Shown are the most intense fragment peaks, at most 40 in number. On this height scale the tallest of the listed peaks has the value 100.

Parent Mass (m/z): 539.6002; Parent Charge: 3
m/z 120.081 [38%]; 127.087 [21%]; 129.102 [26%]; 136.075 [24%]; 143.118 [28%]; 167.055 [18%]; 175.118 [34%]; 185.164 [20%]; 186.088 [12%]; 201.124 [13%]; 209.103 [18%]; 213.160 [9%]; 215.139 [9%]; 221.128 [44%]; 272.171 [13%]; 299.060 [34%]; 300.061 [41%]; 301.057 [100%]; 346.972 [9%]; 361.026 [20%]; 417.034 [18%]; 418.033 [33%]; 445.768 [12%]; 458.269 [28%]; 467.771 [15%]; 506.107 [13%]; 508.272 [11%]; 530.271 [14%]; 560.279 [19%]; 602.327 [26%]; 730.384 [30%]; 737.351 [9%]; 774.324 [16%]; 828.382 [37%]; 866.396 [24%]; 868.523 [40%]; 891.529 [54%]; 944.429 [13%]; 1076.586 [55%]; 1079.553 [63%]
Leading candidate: AM[Oxidation]AHPSYLGAGSPVSR [probable]
Formula: C69H109N21O22S | Monoisotopic mass: 1615.7777 Da | Error: +0.7 ppm | Share of listed intensity explained: 21% | Bonds covered: 6 of 15 | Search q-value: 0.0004 | Measured neutral mass: 1615.779 Da
Assigned peaks:
  136.08 immonium Y
  175.12 y1
  186.09 internal GAG
  221.13 y4-NH3^2
  458.27 y4
  602.33 y6
  730.38 y8
  774.32 b7
  944.43 b9

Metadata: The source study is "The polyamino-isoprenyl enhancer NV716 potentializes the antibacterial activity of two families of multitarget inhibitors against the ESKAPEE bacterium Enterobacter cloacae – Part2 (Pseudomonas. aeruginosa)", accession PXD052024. Species sampled: Pseudomonas aeruginosa BWHPSA046. Sample details: strain: PAO1; material: total cell lysate; extract: streptavidin enrichment of desthiobiotin-clicked proteins. The enzyme used for digestion was trypsin. The experiment used Q Exactive Plus as its mass spectrometer. Fragments with a clear isotope pattern were recalculated as singly charged ions.